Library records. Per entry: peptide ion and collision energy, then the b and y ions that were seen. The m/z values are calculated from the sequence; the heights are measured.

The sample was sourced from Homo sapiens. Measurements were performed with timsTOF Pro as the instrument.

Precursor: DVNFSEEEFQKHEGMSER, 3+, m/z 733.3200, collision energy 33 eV
329.146(60%) <b3>|391.194(73%) <y3>|476.214(85%) <b4>|
579.255(73%) <y5>|689.314(51%) <y11 2+>|708.298(33%) <y6>|
753.836(97%) <y12 2+>|810.352(13%) <b13 2+>|818.357(45%) <y13 2+>|
845.357(28%) <y7>|861.873(13%) <y14 2+>|935.407(67%) <y15 2+>|
973.452(53%) <y8>|992.429(59%) <y16 2+>|1041.963(100%) <y17 2+>

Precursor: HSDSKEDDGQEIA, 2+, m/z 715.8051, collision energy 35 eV
225.098(100%) <b2>|555.252(13%) <b5>|684.295(44%) <b6>|
914.349(13%) <b8>|1099.429(42%) <b10>|1293.544(14%) <y12>

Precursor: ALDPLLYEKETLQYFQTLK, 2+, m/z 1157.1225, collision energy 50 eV
260.197(69%) <y2>|361.245(100%) <y3>|489.303(34%) <y4>|
510.292(66%) <b5>|623.376(88%) <b6>|786.440(92%) <b7>|
799.435(78%) <y6>|915.482(59%) <b8>|927.493(50%) <y7>|
1043.577(36%) <b9>|1270.668(77%) <y10>